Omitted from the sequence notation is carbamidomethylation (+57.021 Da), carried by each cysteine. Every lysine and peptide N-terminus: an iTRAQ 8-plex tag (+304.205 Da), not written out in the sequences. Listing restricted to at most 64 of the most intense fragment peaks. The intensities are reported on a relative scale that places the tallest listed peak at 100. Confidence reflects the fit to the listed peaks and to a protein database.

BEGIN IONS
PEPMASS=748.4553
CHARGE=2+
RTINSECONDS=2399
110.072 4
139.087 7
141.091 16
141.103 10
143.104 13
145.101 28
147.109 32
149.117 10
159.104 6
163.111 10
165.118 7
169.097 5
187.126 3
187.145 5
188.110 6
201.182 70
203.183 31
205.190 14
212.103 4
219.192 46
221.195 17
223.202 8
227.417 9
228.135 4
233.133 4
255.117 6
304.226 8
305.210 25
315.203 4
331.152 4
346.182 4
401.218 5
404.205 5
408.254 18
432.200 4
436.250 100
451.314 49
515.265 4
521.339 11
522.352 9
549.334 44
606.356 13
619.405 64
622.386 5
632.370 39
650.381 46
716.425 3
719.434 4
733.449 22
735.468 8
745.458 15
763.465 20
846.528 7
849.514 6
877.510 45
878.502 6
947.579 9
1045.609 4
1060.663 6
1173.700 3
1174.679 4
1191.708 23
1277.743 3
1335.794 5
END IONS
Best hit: MLTINPAK [99%]
Modified residues: only the fixed ones | Mass error: -6.2 ppm | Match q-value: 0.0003 | Precursor neutral mass: 1494.896 Da
Explained peaks: 141.103 internal-PA-CO, 169.097 internal-PA, 212.103 internal-NP, 228.135 internal-IN, 305.210 intact tag, 408.254 a1+, 436.250 b1+, 451.314 y1+, 521.339 a2+, 522.352 y2+, 549.334 b2+, 619.405 y3+, 622.386 a3+, 632.370 b3-H2O+, 650.381 b3+, 716.425 y4-NH3+, 733.449 y4+, 735.468 a4+, 745.458 b4-H2O+, 763.465 b4+, 846.528 y5+, 849.514 a5+, 877.510 b5+, 947.579 y6+, 1060.663 y7+

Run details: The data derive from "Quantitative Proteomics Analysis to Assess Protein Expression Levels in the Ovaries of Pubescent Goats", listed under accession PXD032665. The sample originates from Capra hircus. Conditions of this sample: strain: Anhui white goat; material: ovary; itraq mix: prepubertal and pubertal ovaries. Protein cleavage by trypsin. MS used: Q Exactive HF.